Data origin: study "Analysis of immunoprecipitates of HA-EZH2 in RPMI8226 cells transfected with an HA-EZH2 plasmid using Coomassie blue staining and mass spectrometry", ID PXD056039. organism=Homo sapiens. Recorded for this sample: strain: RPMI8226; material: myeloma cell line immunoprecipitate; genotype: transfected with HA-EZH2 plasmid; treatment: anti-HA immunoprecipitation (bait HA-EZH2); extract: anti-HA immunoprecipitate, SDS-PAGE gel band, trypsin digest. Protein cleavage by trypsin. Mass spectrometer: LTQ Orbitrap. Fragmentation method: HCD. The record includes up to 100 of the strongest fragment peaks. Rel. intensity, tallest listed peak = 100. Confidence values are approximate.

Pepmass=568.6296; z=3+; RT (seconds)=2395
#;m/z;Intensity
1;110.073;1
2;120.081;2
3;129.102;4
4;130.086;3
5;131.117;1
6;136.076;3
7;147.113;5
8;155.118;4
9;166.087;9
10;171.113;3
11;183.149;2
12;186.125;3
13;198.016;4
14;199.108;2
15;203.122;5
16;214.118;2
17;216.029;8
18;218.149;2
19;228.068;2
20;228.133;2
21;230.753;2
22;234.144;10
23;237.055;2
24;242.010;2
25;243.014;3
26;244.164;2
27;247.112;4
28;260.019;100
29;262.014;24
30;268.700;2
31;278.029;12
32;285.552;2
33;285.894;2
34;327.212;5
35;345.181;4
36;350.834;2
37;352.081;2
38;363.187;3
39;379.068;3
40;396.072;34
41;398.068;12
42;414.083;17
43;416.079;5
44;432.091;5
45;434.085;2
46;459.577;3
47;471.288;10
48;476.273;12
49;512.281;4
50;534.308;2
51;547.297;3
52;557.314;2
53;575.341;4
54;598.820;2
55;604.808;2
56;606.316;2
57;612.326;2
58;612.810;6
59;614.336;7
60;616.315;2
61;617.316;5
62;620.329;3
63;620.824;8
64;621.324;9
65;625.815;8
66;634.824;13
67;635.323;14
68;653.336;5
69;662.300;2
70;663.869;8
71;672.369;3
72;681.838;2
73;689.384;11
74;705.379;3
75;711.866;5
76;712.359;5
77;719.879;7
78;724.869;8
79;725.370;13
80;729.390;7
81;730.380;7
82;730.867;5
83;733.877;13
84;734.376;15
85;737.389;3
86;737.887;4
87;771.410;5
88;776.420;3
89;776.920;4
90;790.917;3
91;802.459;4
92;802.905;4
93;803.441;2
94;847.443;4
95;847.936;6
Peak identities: H immonium at 110.073; F immonium at 120.081; y1-H2O at 129.102; y1-NH3 at 130.086; y1 at 147.113; y2 at 218.149; b2 at 247.112; y8²⁺ at 471.288; prec-CH4SO³⁺ at 547.297; y10²⁺ at 557.314; y11²⁺ at 614.336; y12²⁺ at 663.869; y13²⁺ at 729.390; y14²⁺ at 802.905
First choice: VM[Oxidation]MVNGDHRIGIFAK
Probability: 0.85
Alternative assignments: VMM[Oxidation]VNGDHRIGIFAK (0.05)
Elemental formula: C74H122N22O20S2
Matched intensity: 10%
Backbone bonds with an ion: 8 of 14
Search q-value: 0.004
Protein match: Histone-lysine N-methyltransferase EZH2 (EZH2, Q15910)
Neutral mass: 1702.867 Da